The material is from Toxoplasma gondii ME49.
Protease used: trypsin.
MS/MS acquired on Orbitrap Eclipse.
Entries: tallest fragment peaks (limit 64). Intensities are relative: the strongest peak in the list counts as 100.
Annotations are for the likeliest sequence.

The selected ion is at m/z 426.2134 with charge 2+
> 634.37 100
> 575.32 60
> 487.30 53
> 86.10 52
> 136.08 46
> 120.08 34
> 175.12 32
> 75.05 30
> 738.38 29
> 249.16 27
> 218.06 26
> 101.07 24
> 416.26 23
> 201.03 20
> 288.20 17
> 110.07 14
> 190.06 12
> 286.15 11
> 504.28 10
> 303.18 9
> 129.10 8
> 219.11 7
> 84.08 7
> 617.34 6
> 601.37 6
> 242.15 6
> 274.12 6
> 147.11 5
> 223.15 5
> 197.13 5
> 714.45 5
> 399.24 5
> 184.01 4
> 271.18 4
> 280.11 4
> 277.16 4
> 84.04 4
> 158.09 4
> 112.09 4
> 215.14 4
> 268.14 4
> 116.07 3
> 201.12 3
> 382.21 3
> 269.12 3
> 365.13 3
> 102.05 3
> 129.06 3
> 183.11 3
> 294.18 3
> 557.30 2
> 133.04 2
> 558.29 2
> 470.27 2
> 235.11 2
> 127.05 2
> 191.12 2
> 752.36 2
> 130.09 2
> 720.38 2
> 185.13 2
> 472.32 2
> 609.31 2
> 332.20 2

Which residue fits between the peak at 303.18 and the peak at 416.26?
With a residue mass of 113.08, leucine or isoleucine (L/I) matches the gap of 113.08.

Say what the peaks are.
immonium Q-NH3 = 84.04, immonium L/I = 86.10, immonium Q = 101.07, immonium R-NH3 = 112.09, immonium F = 120.08, immonium C(cam) = 133.04, y(1)-NH3 = 158.09, y(1) = 175.12, internal AL = 185.13, a(2) = 190.06, internal FA-CO = 191.12, b(2) = 218.06, internal FA = 219.11, internal LQ = 242.15, y(2)-NH3 = 286.15, y(2) = 303.18, internal FAL = 332.20, b(3) = 365.13, y(3)-NH3 = 399.24, y(3) = 416.26, y(4)-NH3 = 470.27, y(4) = 487.30, y(5)-NH3 = 617.34, y(5) = 634.37

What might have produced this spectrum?
1) GC[Carbamidomethyl]FALQR, firm, 99%

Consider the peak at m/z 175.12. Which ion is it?
The peak at m/z 175.12 comes from y(1), that is, the last residue (R), charge 1+.